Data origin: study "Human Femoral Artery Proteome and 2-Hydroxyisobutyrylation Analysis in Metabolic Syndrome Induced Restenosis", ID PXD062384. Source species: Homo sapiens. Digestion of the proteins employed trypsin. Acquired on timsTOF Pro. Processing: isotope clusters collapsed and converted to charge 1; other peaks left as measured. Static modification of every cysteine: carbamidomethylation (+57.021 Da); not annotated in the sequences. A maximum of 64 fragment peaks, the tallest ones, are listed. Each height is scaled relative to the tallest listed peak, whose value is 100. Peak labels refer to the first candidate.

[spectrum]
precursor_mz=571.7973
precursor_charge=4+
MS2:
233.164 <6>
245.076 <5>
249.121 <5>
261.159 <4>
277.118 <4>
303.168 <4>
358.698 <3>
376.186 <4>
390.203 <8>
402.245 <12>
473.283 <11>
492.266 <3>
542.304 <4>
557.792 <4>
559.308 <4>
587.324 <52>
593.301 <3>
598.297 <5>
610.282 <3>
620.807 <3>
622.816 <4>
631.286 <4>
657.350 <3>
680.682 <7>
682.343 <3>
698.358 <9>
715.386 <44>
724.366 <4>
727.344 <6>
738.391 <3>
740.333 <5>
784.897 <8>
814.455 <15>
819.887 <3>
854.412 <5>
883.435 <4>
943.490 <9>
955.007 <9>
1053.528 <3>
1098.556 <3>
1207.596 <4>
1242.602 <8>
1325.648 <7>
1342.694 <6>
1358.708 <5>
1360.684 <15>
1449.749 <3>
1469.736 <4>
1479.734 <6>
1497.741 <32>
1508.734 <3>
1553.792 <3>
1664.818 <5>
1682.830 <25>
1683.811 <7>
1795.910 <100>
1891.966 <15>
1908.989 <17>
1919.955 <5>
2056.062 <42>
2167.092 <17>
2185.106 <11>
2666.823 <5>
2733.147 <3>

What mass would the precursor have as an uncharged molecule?
Take the m/z, subtract 1.00728, multiply what remains by 4, and you get 2283.160 Da.

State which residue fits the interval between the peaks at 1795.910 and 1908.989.
The step is 113.079; leucine or isoleucine (L/I) has residue mass 113.084 and matches it.

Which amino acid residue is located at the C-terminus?
Arginine, symbol R.

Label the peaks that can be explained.
402.245 [y3 +VQR]; 473.283 [y4 +A]; 587.324 [y5 +N]; 715.386 [y6 +Q]; 814.455 [y7 +V]; 943.490 [y8 +E]; 1360.684 [y12]; 1497.741 [y13 +H]; 784.897 [y14++ +A]; 1682.830 [y15 +N]; 1795.910 [y16 +L]; 1908.989 [y17 +L]; 955.007 [y17++]; 2056.062 [y18 +F]; 2185.106 [y19 +E]; 376.186 [b3 +VEF]; 1098.556 [b10]; 698.358 [y6-NH3]; 1479.734 [y13-H2O]; 1664.818 [y15-H2O]; 1891.966 [y17-NH3]; 2167.092 [y19-H2O]; 233.164 [FL-CO internal]; 245.076 [DE internal]; 261.159 [FL internal]; 277.118 [EF internal]; 303.168 [SSK internal]; 390.203 [EFL internal]

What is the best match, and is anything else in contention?
- VEFLLNAHSSKDEVQNAVQR | confident, 99%

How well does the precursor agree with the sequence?
The computed m/z is 571.7975; the error is therefore -0.3 ppm.

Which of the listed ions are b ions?
b3 and b10.

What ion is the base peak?
The peak at m/z 1795.910 comes from y16, that is, the last 16 residues (LNAHSSKDEVQNAVQR), charge 1+.